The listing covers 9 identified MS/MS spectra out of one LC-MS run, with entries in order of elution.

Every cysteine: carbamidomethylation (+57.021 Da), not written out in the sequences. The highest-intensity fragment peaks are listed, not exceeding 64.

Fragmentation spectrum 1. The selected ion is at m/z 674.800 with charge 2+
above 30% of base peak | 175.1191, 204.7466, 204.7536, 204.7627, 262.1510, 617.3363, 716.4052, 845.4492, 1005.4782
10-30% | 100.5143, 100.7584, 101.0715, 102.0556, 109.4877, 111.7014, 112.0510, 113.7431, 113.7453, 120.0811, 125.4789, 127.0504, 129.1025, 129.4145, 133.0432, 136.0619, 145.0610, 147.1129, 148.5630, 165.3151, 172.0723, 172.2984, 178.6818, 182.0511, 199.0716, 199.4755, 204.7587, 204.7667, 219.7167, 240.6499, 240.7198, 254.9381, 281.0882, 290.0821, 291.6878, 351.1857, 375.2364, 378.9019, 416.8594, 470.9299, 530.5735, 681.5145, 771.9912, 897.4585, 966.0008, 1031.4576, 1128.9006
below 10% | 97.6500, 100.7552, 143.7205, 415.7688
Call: GDGNCEVNQISR (0.99)
Share of listed intensity explained: 33%
Measured neutral mass: 1347.585 Da
Fragment annotation:
175.1191: y1
262.1510: y2
375.2364: y3
617.3363: y5
716.4052: y6
845.4492: y7
1005.4782: y8
145.0610: a2
101.0715: imm Q
102.0556: imm E
133.0432: imm C(cam)

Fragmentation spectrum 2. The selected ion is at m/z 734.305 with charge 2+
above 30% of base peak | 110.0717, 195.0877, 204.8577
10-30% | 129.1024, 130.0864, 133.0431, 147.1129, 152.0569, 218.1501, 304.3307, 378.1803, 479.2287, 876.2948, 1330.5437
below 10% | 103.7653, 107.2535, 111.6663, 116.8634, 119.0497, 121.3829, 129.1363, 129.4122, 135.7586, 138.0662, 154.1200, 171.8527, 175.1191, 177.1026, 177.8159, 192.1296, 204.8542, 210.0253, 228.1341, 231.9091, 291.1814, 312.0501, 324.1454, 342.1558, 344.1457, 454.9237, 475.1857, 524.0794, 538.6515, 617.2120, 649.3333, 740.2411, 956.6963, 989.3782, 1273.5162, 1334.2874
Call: HGFCDSDGITCAK (0.99)
Share of listed intensity explained: 60%
Measured neutral mass: 1466.595 Da
Fragment annotation:
147.1129: y1
218.1501: y2
378.1803: y3
479.2287: y4
649.3333: y6
1273.5162: y11
1330.5437: y12
195.0877: b2
342.1558: b3
617.2120: b5
876.2948: b8
989.3782: b9
129.1024: y1-H2O
130.0864: y1-NH3
324.1454: b3-H2O
110.0717: imm H
133.0431: imm C(cam)

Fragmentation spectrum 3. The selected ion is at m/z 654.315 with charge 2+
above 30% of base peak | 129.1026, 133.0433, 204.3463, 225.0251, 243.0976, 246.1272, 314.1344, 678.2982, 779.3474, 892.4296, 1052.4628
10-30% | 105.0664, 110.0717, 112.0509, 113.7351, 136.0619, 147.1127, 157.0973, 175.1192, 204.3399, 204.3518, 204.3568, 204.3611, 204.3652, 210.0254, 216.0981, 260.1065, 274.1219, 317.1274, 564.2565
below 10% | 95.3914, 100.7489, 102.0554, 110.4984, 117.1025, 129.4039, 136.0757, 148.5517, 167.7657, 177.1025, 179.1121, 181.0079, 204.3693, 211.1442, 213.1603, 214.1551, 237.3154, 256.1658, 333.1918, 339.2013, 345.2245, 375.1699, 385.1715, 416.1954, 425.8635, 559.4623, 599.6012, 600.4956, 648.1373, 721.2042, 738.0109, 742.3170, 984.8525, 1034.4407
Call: VGVCLTNSAACR (0.99)
Share of listed intensity explained: 37%
Measured neutral mass: 1306.615 Da
Fragment annotation:
175.1192: y1
564.2565: y5
678.2982: y6
779.3474: y7
892.4296: y8
1052.4628: y9
157.0973: b2
256.1658: b3
416.1954: b4
129.1026: a2
317.1274: GVC internal
375.1699: CLT internal
133.0433: imm C(cam)

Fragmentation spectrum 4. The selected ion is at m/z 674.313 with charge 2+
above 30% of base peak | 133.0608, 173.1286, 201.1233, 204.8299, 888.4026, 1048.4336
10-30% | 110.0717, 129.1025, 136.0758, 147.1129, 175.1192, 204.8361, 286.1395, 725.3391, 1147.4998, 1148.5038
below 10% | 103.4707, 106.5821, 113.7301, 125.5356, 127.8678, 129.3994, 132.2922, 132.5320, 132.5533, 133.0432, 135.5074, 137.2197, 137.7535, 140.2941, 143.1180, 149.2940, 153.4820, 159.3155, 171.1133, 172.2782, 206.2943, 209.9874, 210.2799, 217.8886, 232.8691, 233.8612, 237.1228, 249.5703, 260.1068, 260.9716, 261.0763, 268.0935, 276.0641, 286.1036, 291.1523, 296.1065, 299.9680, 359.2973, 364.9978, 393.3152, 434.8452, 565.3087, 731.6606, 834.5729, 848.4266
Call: TVVCYCAVGYR (0.99)
Share of listed intensity explained: 40%
Measured neutral mass: 1346.611 Da
Fragment annotation:
175.1192: y1
565.3087: y5
725.3391: y6
888.4026: y7
1048.4336: y8
1147.4998: y9
201.1233: b2
173.1286: a2
133.0432: imm C(cam)
136.0758: imm Y

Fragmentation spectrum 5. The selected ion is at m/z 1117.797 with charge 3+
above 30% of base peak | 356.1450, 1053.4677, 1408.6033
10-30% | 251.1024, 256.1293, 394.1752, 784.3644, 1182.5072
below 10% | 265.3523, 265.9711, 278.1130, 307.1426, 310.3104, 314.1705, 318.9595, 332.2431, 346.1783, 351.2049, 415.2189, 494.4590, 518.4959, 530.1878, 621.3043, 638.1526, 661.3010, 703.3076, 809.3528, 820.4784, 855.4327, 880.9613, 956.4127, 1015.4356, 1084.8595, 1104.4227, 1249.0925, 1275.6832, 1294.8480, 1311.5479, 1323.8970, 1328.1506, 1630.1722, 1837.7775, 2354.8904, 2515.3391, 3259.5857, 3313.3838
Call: AEITCQDNGDGSCSVSYVPEEPGDYNISCK (0.90)
Share of listed intensity explained: 69%
Measured neutral mass: 3350.369 Da
Fragment annotation:
307.1426: y2
394.1752: y3
621.3043: y5
784.3644: y6
956.4127: y8
1053.4677: y9
1182.5072: y10
1311.5479: y11
1408.6033: y12
314.1705: b3
415.2189: b4
703.3076: b6
1104.4227: b10
251.1024: SY internal
278.1130: YN internal
356.1450: PEE internal

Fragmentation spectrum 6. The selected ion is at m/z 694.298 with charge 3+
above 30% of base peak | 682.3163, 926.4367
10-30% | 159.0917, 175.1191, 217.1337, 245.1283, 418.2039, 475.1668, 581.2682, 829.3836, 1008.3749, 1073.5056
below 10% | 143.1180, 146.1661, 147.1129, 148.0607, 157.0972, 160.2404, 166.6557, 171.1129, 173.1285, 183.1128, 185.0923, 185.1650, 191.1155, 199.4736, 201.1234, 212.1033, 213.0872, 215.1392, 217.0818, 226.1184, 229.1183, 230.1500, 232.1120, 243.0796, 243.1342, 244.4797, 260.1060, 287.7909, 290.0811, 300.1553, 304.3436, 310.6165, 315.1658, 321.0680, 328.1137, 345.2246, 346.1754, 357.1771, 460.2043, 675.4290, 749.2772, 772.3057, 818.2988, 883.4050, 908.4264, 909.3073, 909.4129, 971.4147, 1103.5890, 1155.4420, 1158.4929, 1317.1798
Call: TKDDECCVFPFTYGGER (0.99)
Share of listed intensity explained: 66%
Measured neutral mass: 2079.872 Da
Fragment annotation:
175.1191: y1
418.2039: y4
581.2682: y5
682.3163: y6
829.3836: y7
926.4367: y8
1073.5056: y9
230.1500: b2
460.2043: b4
749.2772: b6
909.3073: b7
1008.3749: b8
1155.4420: b9
908.4264: y8-H2O
909.4129: y8-NH3
217.1337: FP-CO internal
232.1120: CV-CO internal
245.1283: FP internal
260.1060: CV internal
290.0811: EC internal
321.0680: CC internal
346.1754: PFT internal

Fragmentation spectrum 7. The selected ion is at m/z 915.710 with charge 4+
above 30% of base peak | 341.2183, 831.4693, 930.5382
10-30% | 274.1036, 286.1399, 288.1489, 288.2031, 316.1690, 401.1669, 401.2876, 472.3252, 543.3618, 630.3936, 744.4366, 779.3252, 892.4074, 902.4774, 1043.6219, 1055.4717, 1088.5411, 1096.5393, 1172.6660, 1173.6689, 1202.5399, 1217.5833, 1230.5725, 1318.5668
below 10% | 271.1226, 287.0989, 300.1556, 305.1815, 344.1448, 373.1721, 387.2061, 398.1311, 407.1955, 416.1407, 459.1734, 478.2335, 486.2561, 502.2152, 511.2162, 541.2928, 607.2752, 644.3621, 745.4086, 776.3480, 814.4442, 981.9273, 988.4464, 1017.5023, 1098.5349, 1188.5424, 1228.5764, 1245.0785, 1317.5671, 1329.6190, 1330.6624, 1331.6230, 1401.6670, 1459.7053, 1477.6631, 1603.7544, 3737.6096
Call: MRPGVTCANSGVKDEIMLEGNDIELVSNSAALIR (0.90)
Share of listed intensity explained: 41%
Measured neutral mass: 3658.811 Da
Fragment annotation:
288.2031: y2
401.2876: y3
472.3252: y4
543.3618: y5
630.3936: y6
744.4366: y7
831.4693: y8
930.5382: y9
1043.6219: y10
1172.6660: y11
288.1489: b2
541.2928: b5
1230.5725: b12
814.4442: y8-NH3
271.1226: b2-NH3
607.2752: b12-NH3²⁺
287.0989: GND internal
300.1556: LEG internal
373.1721: KDE internal
416.1407: EGND internal
486.2561: KDEI internal
1173.6689: y11 iso1
Probable second peptide in the scan: GIDDLDFYIGDEAMEK [z=2] - b3 286.1399, b4 401.1669, y3 407.1955, y4 478.2335, b7 776.3480, y7 779.3252, y8 892.4074, y9 1055.4717, y10 1202.5399, y11 1317.5671

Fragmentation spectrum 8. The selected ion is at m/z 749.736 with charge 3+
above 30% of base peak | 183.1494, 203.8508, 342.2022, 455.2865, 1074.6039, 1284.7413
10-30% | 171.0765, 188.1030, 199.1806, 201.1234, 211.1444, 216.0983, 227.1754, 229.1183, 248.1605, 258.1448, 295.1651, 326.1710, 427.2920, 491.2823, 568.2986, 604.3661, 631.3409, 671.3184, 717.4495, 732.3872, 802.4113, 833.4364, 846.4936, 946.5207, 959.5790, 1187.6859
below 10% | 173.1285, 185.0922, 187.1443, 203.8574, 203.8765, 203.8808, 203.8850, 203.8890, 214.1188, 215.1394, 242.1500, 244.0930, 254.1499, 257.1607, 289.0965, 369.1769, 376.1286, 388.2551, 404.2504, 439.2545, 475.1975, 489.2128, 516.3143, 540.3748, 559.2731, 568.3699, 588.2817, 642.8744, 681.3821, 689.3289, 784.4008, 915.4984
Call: ISCQVTLLDGTILTTDQLQK (0.99)
Share of listed intensity explained: 35%
Measured neutral mass: 2246.186 Da
Fragment annotation:
388.2551: y3
516.3143: y4
631.3409: y5
732.3872: y6
833.4364: y7
946.5207: y8
201.1234: b2
489.2128: b4
588.2817: b5
689.3289: b6
802.4113: b7
915.4984: b8
257.1607: y2-H2O
258.1448: y2-NH3
671.3184: b6-H2O
784.4008: b7-H2O
173.1285: a2
342.2022: LLD internal
376.1286: SCQ internal
427.2920: VTLL internal
475.1975: SCQV internal
Probable second peptide in the scan: NTPLDLEILSGVTK [z=2] - b2 216.0983, y2 248.1605, y4 404.2504, y5 491.2823, y6 604.3661, y7 717.4495, y8 846.4936, y9 959.5790, y10 1074.6039, y11 1187.6859, y12 1284.7413

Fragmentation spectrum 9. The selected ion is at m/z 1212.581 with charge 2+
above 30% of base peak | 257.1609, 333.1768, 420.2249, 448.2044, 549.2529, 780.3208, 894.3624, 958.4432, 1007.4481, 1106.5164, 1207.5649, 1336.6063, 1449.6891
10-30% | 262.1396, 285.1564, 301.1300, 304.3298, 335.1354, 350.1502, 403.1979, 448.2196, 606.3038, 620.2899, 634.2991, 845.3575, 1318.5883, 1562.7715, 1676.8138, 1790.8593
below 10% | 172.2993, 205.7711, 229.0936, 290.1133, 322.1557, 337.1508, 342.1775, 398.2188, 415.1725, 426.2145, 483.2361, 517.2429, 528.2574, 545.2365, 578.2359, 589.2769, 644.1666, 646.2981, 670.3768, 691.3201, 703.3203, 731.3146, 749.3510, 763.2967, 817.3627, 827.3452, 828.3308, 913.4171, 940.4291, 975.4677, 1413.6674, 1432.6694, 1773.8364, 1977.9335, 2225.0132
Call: GGGIYWNNILETVLNCATDADK (0.99)
Share of listed intensity explained: 84%
Measured neutral mass: 2423.147 Da
Fragment annotation:
262.1396: y2
333.1768: y3
448.2044: y4
549.2529: y5
620.2899: y6
780.3208: y7
894.3624: y8
1007.4481: y9
1106.5164: y10
1207.5649: y11
1336.6063: y12
1449.6891: y13
1562.7715: y14
1676.8138: y15
1790.8593: y16
285.1564: b4
448.2196: b5
634.2991: b6
975.4677: b9
763.2967: y7-NH3
1318.5883: y12-H2O
1432.6694: y13-NH3
1773.8364: y16-NH3
731.3146: b7-NH3
845.3575: b8-NH3
958.4432: b9-NH3
257.1609: a4
420.2249: a5
606.3038: a6
229.0936: NN internal
301.1300: WN internal
322.1557: YW-CO internal
342.1775: NNI internal
350.1502: YW internal
415.1725: WNN internal
528.2574: WNNI internal
578.2359: YWNN internal

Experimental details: The enzyme used for digestion was trypsin. Data acquired on Q Exactive.